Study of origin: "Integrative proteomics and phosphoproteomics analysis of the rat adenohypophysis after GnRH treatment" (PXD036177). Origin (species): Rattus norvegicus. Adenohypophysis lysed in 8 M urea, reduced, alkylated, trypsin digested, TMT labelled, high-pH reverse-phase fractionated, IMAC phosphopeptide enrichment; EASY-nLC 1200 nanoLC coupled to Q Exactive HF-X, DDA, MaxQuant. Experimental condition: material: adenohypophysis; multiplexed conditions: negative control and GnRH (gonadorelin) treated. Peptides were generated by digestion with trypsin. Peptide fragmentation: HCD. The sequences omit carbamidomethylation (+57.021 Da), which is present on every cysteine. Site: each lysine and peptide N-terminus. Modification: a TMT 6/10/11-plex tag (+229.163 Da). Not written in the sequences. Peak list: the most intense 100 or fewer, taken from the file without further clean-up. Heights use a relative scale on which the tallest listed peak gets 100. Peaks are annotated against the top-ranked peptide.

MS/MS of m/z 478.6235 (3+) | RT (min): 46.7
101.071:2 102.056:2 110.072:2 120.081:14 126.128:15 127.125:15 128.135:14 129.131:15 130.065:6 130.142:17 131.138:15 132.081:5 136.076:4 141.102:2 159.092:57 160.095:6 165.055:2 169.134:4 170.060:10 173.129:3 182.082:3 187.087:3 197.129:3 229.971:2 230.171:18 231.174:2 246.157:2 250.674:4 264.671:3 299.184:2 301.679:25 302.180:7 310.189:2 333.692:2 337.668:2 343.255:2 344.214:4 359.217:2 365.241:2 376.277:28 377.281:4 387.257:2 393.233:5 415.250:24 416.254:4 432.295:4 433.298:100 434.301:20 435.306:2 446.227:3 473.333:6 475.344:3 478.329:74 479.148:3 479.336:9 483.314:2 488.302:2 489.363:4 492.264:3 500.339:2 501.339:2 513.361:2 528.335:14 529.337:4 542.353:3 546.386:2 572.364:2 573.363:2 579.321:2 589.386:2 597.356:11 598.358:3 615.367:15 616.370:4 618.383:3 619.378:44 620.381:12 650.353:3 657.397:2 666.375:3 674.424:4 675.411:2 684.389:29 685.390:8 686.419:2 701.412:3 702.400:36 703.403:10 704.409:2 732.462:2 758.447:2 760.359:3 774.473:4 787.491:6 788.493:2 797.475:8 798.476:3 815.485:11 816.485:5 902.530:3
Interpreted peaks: y1 +K (376.28), y2 +G (433.30), y3 +W (619.38), y3^2 (310.19), y4 +L (732.46), b1 +N (344.21), b2 +A (415.25), b3 +L (528.34), b4 +S (615.37), b5 +S (702.40), b6 +L (815.49), y3-NH3^2 (301.68), b4-H2O (597.36), b5-H2O (684.39), b6-H2O (797.48), a2 (387.26), a3 (500.34), a6 (787.49), imm. W (159.09), cleaved tag (230.17), reporter (126.13), reporter (127.13), reporter (128.14), reporter (129.13), reporter (130.14), reporter (131.14), imm. W+i (160.10), cleaved tag+i (231.17), y3-NH3^2+i (302.18), y1+i (377.28), b2+i (416.25), y2+i (434.30), y2+2i (435.31), b3+i (529.34), b4-H2O+i (598.36), b4+i (616.37), y3+i (620.38), b5-H2O+i (685.39), b5+i (703.40), b5+2i (704.41), a6+i (788.49), b6-H2O+i (798.48), b6+i (816.49)
Shortlist:
* NALSSLWGK (confidence 99%)
Mods: only the fixed ones
Chemical formula: C60[13C]8H110N14[15N]2O17
Precursor mass error: +3.0 ppm
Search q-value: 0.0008